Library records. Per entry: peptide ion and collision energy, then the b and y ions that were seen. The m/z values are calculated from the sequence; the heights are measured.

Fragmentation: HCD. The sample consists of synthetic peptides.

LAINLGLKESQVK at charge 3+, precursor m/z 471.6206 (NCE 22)
185.128 170 b2
444.761 10 y8++
501.303 20 y9++
558.325 130 y10++
614.867 999 y11++
650.385 629 y12++

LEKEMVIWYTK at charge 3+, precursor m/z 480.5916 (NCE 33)
147.113 300 y1
243.134 130 b2
248.160 659 y2
299.155 10 y4++
316.160 40 b5++
355.697 50 y5++
365.694 20 b6++
371.229 70 b3
411.224 619 y3
500.271 180 b4
597.303 999 y4
599.320 110 y9++
631.312 340 b5
663.842 40 y10++
710.387 509 y5
730.380 420 b6
809.456 90 y6
843.464 60 b7
940.496 50 y7
1069.539 70 y8

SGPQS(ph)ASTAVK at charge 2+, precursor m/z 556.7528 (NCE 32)
145.061 80 b2
147.113 350 y1
242.114 60 b3
246.181 140 y2
317.218 80 y3
370.172 50 b4
418.266 80 y4
484.726 999 y9++
505.298 190 y5
513.237 180 y10++
537.170 20 b5
576.335 200 y6
743.333 200 y7
871.392 30 y8
968.445 30 y9

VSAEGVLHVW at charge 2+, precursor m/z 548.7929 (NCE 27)
187.108 729 b2
205.097 190 y1
258.145 80 b3
304.166 130 y2
387.187 150 b4
397.214 80 b8++
420.224 40 y7++
441.224 330 y3
444.209 90 b5
446.748 70 b9++
455.743 150 y8++
499.259 90 y9++
543.277 50 b6
554.309 360 y4
653.377 100 y5
656.361 20 b7
710.398 939 y6
793.420 300 b8
839.441 519 y7
892.489 130 b9
910.478 999 y8
997.510 849 y9

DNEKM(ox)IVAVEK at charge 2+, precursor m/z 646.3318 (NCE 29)
147.113 699 y1
230.077 460 b2
276.155 999 y2
359.120 310 b3
374.171 30 b6++
375.224 430 y3
423.705 140 b7++
446.261 679 y4
459.223 180 b8++
467.276 330 y8++
487.215 140 b4
508.758 40 b9++
531.797 260 y9++
545.329 330 y5
573.279 40 b10++
588.818 699 y10++
634.250 140 b5
658.413 370 y6
747.334 210 b6
805.449 420 y7
846.403 250 b7
917.440 330 b8
933.544 210 y8
1016.508 240 b9
1062.586 60 y9
1145.551 100 b10